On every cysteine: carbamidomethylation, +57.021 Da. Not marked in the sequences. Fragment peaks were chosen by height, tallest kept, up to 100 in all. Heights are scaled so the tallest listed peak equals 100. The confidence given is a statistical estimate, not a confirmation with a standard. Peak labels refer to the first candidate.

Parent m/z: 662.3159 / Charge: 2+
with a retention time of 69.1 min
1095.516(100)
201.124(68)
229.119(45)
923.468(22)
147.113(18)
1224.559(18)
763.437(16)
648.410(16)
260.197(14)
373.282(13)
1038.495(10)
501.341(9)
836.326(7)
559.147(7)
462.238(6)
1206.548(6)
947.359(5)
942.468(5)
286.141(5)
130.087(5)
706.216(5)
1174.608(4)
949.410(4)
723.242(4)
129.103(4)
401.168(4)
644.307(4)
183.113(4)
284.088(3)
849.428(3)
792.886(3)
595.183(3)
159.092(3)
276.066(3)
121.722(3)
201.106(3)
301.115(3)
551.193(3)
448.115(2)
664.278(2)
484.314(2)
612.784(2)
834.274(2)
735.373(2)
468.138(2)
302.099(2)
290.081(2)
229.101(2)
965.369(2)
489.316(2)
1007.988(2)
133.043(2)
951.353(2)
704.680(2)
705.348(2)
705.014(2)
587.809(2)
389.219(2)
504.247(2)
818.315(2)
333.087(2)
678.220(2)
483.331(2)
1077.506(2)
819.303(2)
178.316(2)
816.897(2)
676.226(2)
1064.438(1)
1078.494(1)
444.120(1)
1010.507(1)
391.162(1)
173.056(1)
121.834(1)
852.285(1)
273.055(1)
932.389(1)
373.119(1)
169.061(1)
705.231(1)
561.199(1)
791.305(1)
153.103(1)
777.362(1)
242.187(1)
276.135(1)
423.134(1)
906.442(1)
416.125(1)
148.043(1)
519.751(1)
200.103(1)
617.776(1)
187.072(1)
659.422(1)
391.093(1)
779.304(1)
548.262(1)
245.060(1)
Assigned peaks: y(1)+ +K at 147.113 | y(2)+ +L at 260.197 | y(3)+ +L at 373.282 | y(4)+ +Q at 501.341 | y(5)+ +F at 648.410 | y(6)+ +D at 763.437 | y(7)+ +C at 923.468 | y(7)++ at 462.238 | y(8)+ +D at 1038.495 | y(8)++ at 519.751 | y(9)+ +G at 1095.516 | y(9)++ at 548.262 | y(10)+ +E at 1224.559 | y(10)++ at 612.784 | b(2)+ +VE at 229.119 | b(3)+ +G at 286.141 | b(4)+ +D at 401.168 | b(5)+ +C at 561.199 | b(6)+ +D at 676.226 | b(8)+ +FQ at 951.353 | b(9)+ +L at 1064.438 | y(1)-H2O+ at 129.103 | y(1)-NH3+ at 130.087 | y(2)-H2O+ at 242.187 | y(4)-H2O+ at 483.331 | y(4)-NH3+ at 484.314 | y(7)-NH3+ at 906.442 | y(9)-H2O+ at 1077.506 | y(9)-NH3+ at 1078.494 | y(10)-H2O+ at 1206.548 | a(2)+ at 201.124 | internal-EG-H2O at 169.061 | internal-GD at 173.056 | internal-EG at 187.072 | internal-DC at 276.066 | internal-FQ at 276.135 | internal-EGD-H2O at 284.088 | internal-EGD at 302.099 | internal-GDC at 333.087 | internal-FQL at 389.219 | internal-DCD at 391.093 | internal-DFQ at 391.162 | internal-CDF at 423.134 | internal-GDCD at 448.115 | internal-DFQL at 504.247 | internal-CDFQ at 551.193 | imm C(cam) at 133.043
Best hit: VEGDCDFQLLK
Probability: 99%
Close rivals: none close
Mods: only the fixed ones
Chemical formula: C57H90N14O20S
Calculated mass: 1322.6177 Da
Bond coverage: 10 of 10
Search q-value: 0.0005
From protein: Alpha-2-HS-glycoprotein (AHSG, P02765)
Residues: 110-120
Protein's organism: Homo sapiens
Precursor neutral mass: 1322.617 Da
Residues the ladder does not order: none

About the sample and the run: The origin of the sample is Homo sapiens. Recorded for this sample: method: Orbitrap Fusion Lumos, trypsin digest, EThcD. Digest: trypsin. Ions fragmented via HCD.